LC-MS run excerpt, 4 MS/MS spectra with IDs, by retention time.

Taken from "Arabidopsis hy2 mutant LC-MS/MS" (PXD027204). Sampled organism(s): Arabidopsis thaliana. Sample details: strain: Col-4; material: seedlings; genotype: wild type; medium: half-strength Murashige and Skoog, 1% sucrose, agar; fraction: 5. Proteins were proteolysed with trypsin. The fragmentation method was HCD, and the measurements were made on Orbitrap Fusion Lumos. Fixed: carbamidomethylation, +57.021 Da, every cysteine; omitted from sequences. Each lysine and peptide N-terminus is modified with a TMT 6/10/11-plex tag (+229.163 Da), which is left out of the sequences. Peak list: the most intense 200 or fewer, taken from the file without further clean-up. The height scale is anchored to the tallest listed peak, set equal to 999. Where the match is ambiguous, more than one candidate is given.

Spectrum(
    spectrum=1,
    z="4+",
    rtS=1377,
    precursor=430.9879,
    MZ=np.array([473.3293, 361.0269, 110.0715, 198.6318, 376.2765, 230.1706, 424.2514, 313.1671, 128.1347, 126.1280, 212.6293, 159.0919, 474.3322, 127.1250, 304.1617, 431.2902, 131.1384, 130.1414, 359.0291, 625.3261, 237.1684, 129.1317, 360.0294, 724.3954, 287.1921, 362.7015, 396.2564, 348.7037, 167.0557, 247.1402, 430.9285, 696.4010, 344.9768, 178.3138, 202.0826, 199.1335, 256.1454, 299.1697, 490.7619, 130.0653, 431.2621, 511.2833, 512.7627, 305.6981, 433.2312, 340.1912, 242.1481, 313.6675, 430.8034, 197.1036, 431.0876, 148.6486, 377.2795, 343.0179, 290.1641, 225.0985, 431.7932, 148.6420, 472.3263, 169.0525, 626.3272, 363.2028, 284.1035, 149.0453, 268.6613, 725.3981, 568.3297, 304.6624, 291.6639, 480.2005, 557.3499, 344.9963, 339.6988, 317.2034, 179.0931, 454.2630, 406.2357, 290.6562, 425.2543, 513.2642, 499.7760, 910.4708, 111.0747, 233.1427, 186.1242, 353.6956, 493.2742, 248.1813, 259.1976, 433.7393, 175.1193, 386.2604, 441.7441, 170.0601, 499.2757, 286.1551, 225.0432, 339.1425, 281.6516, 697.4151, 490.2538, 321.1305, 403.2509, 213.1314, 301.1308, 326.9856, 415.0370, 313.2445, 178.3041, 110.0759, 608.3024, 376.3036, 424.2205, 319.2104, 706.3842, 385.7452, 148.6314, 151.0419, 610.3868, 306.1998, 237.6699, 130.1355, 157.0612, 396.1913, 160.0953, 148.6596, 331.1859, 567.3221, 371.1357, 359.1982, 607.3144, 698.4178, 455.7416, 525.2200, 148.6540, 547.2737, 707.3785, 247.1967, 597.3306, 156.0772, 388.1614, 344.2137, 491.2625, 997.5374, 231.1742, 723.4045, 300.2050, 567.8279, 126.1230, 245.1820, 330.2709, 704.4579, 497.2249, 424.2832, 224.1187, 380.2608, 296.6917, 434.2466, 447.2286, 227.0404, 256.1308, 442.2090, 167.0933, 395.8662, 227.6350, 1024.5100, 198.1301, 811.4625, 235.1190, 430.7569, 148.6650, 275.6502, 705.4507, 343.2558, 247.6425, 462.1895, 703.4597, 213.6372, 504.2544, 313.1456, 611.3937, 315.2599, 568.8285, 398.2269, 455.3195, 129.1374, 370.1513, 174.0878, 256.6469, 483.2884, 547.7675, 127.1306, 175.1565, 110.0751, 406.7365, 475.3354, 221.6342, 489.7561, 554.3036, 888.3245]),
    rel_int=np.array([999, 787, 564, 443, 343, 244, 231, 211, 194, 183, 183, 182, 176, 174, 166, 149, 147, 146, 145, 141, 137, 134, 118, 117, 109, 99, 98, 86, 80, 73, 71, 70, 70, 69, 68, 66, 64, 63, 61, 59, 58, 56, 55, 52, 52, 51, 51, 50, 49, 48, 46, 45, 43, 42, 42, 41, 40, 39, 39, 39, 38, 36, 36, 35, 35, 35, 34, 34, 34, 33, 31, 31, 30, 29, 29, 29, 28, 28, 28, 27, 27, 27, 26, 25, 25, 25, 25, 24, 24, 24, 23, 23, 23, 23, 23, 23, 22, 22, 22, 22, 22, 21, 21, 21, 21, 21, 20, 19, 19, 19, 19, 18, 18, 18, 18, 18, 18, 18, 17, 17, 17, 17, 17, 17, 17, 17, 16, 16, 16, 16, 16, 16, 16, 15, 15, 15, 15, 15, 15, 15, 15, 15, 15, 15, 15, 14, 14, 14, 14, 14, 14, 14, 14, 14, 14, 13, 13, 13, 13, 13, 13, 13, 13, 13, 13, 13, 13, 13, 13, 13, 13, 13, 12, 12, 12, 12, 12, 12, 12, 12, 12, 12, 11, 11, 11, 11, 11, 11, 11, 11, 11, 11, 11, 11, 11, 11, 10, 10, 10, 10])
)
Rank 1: GHSNVWNSHPK (very strong, 99%)
Residues the ladder does not order: none
Ions assigned:
473.3293 y2
110.0715 imm(H)
376.2765 y1
230.1706 whole tag
424.2514 b2
313.1671 b4(2+)
128.1347 reporter
126.1280 reporter
212.6293 b2(2+)
159.0919 imm(W)
474.3322 y2 isotope
127.1250 reporter
304.1617 b4-18(2+)
131.1384 reporter
130.1414 reporter
625.3261 b4
237.1684 y2(2+)
129.1317 reporter
724.3954 b5
287.1921 b1
362.7015 b5(2+)
396.2564 a2
247.1402 b3-18(2+)
696.4010 a5
202.0826 int(SN)
256.1454 b3(2+)
490.7619 y6-17(2+)
511.2833 b3
512.7627 b7(2+)
305.6981 y3(2+)
433.2312 y9(3+)
313.6675 b4(2+) isotope
197.1036 int(HS-28)
377.2795 y1 isotope
225.0985 int(HS)
626.3272 b4 isotope
363.2028 b5(2+) isotope
725.3981 b5 isotope
304.6624 b4-18(2+) isotope
406.2357 y5(2+)
425.2543 b2 isotope
513.2642 b7(2+) isotope
499.7760 y6(2+) isotope
910.4708 b6
111.0747 imm(H) isotope
233.1427 y4(3+)
353.6956 b5-18(2+)
493.2742 b3-18
259.1976 a1
499.2757 y6(2+)
286.1551 int(VW)
339.1425 int(HSN)
697.4151 y4
321.1305 int(HSN-18)
213.1314 b2(2+) isotope
301.1308 int(WN)
608.3024 b4-17
706.3842 b5-18
610.3868 y3
306.1998 y3(2+) isotope
237.6699 y2(2+) isotope
130.1355 reporter
160.0953 imm(W) isotope
607.3144 b4-18
698.4178 y4 isotope
455.7416 b6(2+)
525.2200 int(WNSH)
547.2737 b8-18(2+)
597.3306 a4
388.1614 int(WNS)
491.2625 y6-17(2+) isotope
997.5374 y6
231.1742 whole tag isotope
126.1230 reporter
447.2286 b6-17(2+)
1024.5100 b7
811.4625 y5
235.1190 int(HP)
247.6425 b3-18(2+) isotope
504.2544 b7-17(2+)
611.3937 y3 isotope
455.3195 y2-18
129.1374 reporter
370.1513 int(WNS-18)
174.0878 int(SN-28)
256.6469 b3(2+) isotope
483.2884 a3
547.7675 b8-17(2+)
127.1306 reporter
406.7365 y5(2+) isotope
475.3354 y2 2nd isotope

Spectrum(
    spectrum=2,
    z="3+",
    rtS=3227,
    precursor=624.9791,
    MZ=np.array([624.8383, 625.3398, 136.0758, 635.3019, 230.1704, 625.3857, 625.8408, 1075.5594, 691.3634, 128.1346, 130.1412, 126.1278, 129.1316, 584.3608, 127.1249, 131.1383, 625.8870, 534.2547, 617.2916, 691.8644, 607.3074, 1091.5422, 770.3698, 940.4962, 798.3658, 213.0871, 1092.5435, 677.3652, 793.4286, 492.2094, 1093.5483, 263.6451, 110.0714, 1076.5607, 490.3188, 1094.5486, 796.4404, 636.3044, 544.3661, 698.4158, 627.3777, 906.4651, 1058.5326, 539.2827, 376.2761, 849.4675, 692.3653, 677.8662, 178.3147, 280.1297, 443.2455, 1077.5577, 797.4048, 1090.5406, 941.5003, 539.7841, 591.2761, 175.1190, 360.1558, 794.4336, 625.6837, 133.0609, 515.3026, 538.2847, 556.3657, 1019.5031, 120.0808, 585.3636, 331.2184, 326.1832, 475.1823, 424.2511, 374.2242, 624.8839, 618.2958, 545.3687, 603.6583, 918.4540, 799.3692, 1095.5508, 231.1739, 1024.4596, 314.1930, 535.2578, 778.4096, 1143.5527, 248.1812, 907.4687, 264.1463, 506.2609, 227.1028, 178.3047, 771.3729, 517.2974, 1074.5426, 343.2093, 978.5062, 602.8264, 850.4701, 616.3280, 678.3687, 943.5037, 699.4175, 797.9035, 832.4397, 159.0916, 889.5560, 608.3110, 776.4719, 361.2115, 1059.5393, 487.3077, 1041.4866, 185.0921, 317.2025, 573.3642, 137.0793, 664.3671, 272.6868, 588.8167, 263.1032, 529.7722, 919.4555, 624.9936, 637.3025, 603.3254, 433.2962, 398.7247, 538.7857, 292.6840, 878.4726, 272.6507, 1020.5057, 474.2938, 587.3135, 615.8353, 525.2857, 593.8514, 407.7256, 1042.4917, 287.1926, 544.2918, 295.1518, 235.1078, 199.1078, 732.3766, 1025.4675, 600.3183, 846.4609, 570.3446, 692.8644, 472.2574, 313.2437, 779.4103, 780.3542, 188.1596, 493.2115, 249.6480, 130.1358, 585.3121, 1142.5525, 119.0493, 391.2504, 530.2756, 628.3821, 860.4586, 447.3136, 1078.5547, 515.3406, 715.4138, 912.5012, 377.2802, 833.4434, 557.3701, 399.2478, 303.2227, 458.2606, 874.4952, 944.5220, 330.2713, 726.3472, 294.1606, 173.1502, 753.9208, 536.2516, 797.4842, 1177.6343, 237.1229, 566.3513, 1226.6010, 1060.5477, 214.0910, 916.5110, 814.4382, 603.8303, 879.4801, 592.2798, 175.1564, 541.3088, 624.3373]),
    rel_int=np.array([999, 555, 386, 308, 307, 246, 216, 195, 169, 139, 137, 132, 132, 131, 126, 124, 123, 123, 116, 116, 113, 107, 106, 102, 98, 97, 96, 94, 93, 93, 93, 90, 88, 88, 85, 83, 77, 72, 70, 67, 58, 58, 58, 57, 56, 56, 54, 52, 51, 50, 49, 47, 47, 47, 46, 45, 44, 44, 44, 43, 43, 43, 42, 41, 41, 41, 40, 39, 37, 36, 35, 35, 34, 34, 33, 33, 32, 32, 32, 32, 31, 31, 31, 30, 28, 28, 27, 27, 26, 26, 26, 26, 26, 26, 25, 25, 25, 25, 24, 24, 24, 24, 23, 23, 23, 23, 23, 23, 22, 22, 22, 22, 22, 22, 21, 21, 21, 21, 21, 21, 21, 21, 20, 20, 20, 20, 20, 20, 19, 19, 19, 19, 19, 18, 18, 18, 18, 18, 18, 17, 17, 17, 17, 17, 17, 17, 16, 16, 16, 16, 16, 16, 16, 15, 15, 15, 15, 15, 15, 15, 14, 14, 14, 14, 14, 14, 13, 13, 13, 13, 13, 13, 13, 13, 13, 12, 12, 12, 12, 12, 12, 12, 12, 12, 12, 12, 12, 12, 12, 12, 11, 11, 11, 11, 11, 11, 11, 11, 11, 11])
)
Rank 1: SGCTYPEKPDFN (very strong, 99%)
Residues the ladder does not order: P9-D10
Ions assigned:
136.0758 imm(Y)
635.3019 b4
230.1704 whole tag
1075.5594 y7
691.3634 b8(2+)
128.1346 reporter
130.1412 reporter
126.1278 reporter
129.1316 reporter
584.3608 int(PEK)
127.1249 reporter
131.1383 reporter
534.2547 b3
617.2916 b4-18
691.8644 b8(2+) isotope
607.3074 a4
770.3698 a5
798.3658 b5
492.2094 y4
1076.5607 y7 isotope
796.4404 int(PEKPD)
636.3044 b4 isotope
1058.5326 y7-17
849.4675 y5
692.3653 b8(2+) 2nd isotope
280.1297 y2
1077.5577 y7 2nd isotope
797.4048 b10(2+)
360.1558 int(PDF)
133.0609 y1
538.2847 y7(2+)
120.0808 imm(F)
585.3636 int(PEK) isotope
475.1823 y4-17
374.2242 b2
618.2958 b4-18 isotope
799.3692 b5 isotope
231.1739 whole tag isotope
1024.4596 b7
535.2578 b3 isotope
506.2609 a3
771.3729 a5 isotope
978.5062 y6
850.4701 y5 isotope
943.5037 int(PEKPDF)
797.9035 b10(2+) isotope
832.4397 y5-17
608.3110 a4 isotope
1059.5393 y7-17 isotope
317.2025 b1
137.0793 imm(Y) isotope
263.1032 y2-17
529.7722 y7-17(2+)
637.3025 b4 2nd isotope
538.7857 y7(2+) isotope
1025.4675 b7 isotope
570.3446 int(KPD)
692.8644 b8(2+) 3rd isotope
780.3542 b5-18
493.2115 y4 isotope
130.1358 reporter
530.2756 y7-17(2+) isotope
1078.5547 y7 3rd isotope
833.4434 y5-17 isotope
566.3513 int(PEK-18)
1060.5477 y7-17 2nd isotope

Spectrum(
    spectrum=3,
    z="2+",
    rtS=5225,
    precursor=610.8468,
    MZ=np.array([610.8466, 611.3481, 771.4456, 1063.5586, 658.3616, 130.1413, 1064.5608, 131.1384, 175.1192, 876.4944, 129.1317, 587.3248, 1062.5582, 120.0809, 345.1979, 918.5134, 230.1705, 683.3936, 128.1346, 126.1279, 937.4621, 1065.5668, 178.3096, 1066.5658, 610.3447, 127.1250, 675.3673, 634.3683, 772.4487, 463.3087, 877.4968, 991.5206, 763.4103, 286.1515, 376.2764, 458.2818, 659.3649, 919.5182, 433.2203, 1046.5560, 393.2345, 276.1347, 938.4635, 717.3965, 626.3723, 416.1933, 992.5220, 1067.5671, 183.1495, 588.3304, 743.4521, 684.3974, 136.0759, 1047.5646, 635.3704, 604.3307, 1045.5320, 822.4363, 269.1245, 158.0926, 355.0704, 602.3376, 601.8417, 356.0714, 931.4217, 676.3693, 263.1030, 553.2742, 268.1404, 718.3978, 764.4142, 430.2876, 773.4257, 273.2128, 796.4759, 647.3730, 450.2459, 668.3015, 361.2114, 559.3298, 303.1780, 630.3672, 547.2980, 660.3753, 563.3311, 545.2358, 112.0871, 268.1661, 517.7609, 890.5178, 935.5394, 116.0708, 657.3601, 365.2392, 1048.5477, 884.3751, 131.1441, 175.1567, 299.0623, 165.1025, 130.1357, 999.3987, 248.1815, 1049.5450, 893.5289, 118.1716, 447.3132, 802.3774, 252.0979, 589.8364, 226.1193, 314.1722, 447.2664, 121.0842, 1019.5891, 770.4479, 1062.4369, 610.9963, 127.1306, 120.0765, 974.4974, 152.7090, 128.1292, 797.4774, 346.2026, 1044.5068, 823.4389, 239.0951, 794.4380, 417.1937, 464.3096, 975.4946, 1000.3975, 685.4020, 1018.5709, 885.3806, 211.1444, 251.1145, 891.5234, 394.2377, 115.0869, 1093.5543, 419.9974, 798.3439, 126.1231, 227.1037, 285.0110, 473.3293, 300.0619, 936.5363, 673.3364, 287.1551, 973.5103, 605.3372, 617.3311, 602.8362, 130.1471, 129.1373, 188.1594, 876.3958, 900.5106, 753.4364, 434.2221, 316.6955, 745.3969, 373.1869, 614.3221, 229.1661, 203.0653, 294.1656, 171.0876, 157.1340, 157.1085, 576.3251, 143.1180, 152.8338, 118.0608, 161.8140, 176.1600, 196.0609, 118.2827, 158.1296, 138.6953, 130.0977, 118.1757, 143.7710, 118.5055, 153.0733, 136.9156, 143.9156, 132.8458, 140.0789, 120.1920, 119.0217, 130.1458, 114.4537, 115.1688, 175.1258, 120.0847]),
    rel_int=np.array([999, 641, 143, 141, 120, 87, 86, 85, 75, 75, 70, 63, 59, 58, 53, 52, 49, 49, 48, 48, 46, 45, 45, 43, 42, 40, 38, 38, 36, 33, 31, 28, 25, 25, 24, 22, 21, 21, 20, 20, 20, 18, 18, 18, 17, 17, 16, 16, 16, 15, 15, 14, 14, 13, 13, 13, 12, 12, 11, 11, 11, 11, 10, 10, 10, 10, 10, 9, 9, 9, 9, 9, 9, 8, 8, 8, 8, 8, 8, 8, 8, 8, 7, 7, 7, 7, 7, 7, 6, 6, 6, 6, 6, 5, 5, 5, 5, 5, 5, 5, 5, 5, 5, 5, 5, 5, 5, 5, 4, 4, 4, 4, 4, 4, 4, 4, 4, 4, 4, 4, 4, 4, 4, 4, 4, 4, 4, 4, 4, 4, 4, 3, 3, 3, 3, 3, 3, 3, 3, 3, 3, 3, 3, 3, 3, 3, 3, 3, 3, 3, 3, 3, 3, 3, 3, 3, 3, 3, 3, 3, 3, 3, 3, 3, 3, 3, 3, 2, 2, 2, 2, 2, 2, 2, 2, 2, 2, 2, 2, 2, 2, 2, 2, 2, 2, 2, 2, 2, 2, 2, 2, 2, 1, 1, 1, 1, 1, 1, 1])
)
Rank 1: DLEALFQR (very strong, 99%)
Residues the ladder does not order: none
Ions assigned:
610.8466 precursor(2+)
611.3481 precursor(2+) isotope
771.4456 b5
658.3616 b4
130.1413 reporter
131.1384 reporter
175.1192 y1
876.4944 y7
129.1317 reporter
587.3248 b3
120.0809 imm(F)
345.1979 b1
918.5134 b6
230.1705 whole tag
128.1346 reporter
126.1279 reporter
127.1250 reporter
634.3683 y5
772.4487 b5 isotope
877.4968 y7 isotope
763.4103 y6
286.1515 y2-17
458.2818 b2
659.3649 b4 isotope
919.5182 b6 isotope
433.2203 y3-17
276.1347 int(FQ)
588.3304 b3 isotope
743.4521 a5
635.3704 y5 isotope
158.0926 y1-17
602.3376 precursor-17(2+)
601.8417 precursor-18(2+)
764.4142 y6 isotope
430.2876 a2
450.2459 y3
559.3298 a3
303.1780 y2
630.3672 a4
563.3311 y4
112.0871 imm(R-17)
890.5178 a6
131.1441 reporter
130.1357 reporter
314.1722 int(LEA)
121.0842 imm(F) isotope
127.1306 reporter
128.1292 reporter
346.2026 b1 isotope
891.5234 a6 isotope
126.1231 reporter
287.1551 y2-17 isotope
602.8362 precursor-17(2+) isotope
130.1471 reporter
129.1373 reporter
900.5106 b6-18
753.4364 b5-18
434.2221 y3-17 isotope
745.3969 y6-18
157.1085 y1-18
130.1458 reporter
Likely co-fragmented peptide: YPGGAFDPLGYSK (3+), giving y1 376.2764, y2 463.3087, b4 604.3307, y3 626.3723, b5 675.3673, y4 683.3936, y5 796.4759, b6 822.4363, y6 893.5289, b7 937.4621

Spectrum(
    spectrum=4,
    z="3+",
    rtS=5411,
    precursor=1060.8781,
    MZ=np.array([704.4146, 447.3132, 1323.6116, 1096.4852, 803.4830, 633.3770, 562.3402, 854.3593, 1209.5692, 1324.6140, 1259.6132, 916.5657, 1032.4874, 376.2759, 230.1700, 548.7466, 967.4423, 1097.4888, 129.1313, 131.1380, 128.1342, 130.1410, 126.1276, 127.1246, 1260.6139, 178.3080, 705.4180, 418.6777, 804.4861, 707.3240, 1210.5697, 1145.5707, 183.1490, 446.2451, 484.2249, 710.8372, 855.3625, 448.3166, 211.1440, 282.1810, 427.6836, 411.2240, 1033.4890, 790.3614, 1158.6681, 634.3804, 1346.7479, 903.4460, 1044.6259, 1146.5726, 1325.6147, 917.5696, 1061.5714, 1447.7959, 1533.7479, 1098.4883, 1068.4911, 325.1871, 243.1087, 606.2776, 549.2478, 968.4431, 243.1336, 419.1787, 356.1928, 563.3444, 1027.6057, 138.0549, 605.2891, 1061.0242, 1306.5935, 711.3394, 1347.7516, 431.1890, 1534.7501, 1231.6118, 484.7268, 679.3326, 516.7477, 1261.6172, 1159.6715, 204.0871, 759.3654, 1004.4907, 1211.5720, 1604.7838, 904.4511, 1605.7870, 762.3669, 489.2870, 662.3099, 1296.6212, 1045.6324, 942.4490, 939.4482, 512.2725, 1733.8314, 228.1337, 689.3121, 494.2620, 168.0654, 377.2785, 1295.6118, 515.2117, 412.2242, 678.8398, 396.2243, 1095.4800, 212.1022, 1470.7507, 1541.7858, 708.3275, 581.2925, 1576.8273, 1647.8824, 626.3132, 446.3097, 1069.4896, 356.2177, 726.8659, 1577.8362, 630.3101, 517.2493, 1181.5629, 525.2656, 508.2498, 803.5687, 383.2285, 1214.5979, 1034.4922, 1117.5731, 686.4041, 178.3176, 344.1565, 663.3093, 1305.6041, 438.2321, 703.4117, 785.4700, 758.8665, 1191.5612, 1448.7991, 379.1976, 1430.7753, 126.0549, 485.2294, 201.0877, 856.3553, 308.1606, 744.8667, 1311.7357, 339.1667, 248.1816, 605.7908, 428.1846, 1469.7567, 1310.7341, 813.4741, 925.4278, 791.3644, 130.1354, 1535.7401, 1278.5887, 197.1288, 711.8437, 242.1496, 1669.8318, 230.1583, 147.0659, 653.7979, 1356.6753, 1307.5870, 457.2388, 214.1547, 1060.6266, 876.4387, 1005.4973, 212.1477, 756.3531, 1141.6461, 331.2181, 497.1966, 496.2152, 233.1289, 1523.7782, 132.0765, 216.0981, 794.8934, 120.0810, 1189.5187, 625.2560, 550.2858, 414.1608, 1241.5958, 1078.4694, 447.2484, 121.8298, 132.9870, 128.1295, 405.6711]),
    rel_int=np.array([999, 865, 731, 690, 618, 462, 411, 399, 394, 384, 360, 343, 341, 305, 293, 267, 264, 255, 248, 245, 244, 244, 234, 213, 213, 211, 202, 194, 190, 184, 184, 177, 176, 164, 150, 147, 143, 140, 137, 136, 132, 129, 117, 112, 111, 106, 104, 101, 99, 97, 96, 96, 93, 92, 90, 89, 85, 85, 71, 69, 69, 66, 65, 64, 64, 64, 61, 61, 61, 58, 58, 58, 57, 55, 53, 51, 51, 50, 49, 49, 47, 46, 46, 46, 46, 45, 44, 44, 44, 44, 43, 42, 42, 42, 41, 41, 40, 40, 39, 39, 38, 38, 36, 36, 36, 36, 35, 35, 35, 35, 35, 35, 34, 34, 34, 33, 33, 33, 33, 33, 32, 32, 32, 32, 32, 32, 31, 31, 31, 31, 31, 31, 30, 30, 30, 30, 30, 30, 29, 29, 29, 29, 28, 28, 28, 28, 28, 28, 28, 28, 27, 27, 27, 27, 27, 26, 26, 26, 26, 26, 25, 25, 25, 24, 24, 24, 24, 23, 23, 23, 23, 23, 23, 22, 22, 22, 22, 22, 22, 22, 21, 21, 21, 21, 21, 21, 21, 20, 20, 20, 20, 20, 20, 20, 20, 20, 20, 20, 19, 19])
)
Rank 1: TDCTM[Oxidation]LEINPLAETSTNQLVAADAK (very strong, 99%)
Residues the ladder does not order: P10-L11, S15-T16
Ions assigned:
704.4146 y5
447.3132 y2
1323.6116 b9
1096.4852 b7
803.4830 y6
633.3770 y4
562.3402 y3
854.3593 b5
1209.5692 b8
1324.6140 b9 isotope
1259.6132 b9-64
916.5657 y7
1032.4874 b7-64
376.2759 y1
230.1700 whole tag
967.4423 b6
1097.4888 b7 isotope
129.1313 reporter
131.1380 reporter
128.1342 reporter
130.1410 reporter
126.1276 reporter
127.1246 reporter
1260.6139 b9-64 isotope
705.4180 y5 isotope
804.4861 y6 isotope
707.3240 b4
1210.5697 b8 isotope
1145.5707 b8-64
183.1490 int(PL-28)
446.2451 b2
855.3625 b5 isotope
448.3166 y2 isotope
211.1440 int(PL)
282.1810 int(PLA)
411.2240 int(PLAE)
1033.4890 b7-64 isotope
790.3614 b5-64
1158.6681 y9
634.3804 y4 isotope
1346.7479 y11
903.4460 b6-64
1044.6259 y8
1146.5726 b8-64 isotope
1325.6147 b9 2nd isotope
917.5696 y7 isotope
1447.7959 y12
1533.7479 b11
1098.4883 b7 2nd isotope
1068.4911 a7
325.1871 int(INP)
243.1087 int(NQ)
606.2776 b3
968.4431 b6 isotope
243.1336 int(LE)
419.1787 int(ETST)
356.1928 int(NQL)
563.3444 y3 isotope
1027.6057 y8-17
1306.5935 b9-17
1347.7516 y11 isotope
431.1890 int(STNQ)
1534.7501 b11 isotope
679.3326 a4
1261.6172 b9-64 2nd isotope
1159.6715 y9 isotope
1211.5720 b8 2nd isotope
1604.7838 b12
904.4511 b6-64 isotope
1605.7870 b12 isotope
1296.6212 a9 isotope
1045.6324 y8 isotope
939.4482 a6
512.2725 int(PLAET)
1733.8314 b13
228.1337 int(IN)
689.3121 b4-18
377.2785 y1 isotope
1295.6118 a9
412.2242 int(PLAE) isotope
396.2243 int(NPLA)
212.1022 int(NP)
1470.7507 b11-64 isotope
708.3275 b4 isotope
1576.8273 y13
1647.8824 y14
1069.4896 a7 isotope
356.2177 int(LEI)
1577.8362 y13 isotope
1034.4922 b7-64 2nd isotope
686.4041 y5-18
344.1565 int(TNQ)
1305.6041 b9-18
785.4700 y6-18
1191.5612 b8-18
1448.7991 y12 isotope
1430.7753 y12-17
201.0877 int(AE)
1469.7567 b11-64
791.3644 b5-64 isotope
130.1354 reporter
242.1496 int(QL)
1669.8318 b13-64
1356.6753 b10-64
1307.5870 b9-17 isotope
457.2388 int(TNQL)
214.1547 int(QL-28)
212.1477 int(PL) isotope
1141.6461 y9-17
331.2181 b1
216.0981 int(TN)
1078.4694 b7-18
447.2484 b2 isotope
128.1295 reporter